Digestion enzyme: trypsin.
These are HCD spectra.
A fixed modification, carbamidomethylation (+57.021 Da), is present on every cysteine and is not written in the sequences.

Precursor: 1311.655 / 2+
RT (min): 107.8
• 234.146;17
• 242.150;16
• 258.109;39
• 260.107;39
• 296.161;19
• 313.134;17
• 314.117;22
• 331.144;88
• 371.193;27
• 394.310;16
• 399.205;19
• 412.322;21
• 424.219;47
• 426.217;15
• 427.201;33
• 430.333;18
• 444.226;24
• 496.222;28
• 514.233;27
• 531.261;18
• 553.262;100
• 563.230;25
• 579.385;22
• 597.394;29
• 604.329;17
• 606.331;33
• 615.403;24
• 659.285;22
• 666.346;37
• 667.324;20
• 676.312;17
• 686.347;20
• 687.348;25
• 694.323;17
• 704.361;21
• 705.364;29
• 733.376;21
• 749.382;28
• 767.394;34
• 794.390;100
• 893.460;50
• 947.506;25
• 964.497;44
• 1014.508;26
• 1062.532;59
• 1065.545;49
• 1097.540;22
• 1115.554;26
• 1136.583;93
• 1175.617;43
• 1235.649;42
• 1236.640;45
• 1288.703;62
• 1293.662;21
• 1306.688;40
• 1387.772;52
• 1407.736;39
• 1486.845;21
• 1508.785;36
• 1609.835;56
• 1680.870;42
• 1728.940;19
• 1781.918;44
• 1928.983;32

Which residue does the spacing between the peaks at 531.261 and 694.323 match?
Subtraction gives 163.062, which matches the residue mass of tyrosine (Y) (163.063).

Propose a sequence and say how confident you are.
QMALSYFTATTTAVATAVGMNMLTK
Assignment confidence: near certain, 99%

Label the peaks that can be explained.
606.331 y5
794.390 y7
893.460 y8
964.497 y9
1065.545 y10
1136.583 y11
1235.649 y12
1306.688 y13
1407.736 y14
1508.785 y15
1609.835 y16
1680.870 y17
1781.918 y18
1928.983 y19
260.107 b2
331.144 b3
444.226 b4
531.261 b5
694.323 b6
313.134 b3-H2O
314.117 b3-NH3
426.217 b4-H2O
427.201 b4-NH3
514.233 b5-NH3
676.312 b6-H2O
242.150 int AVA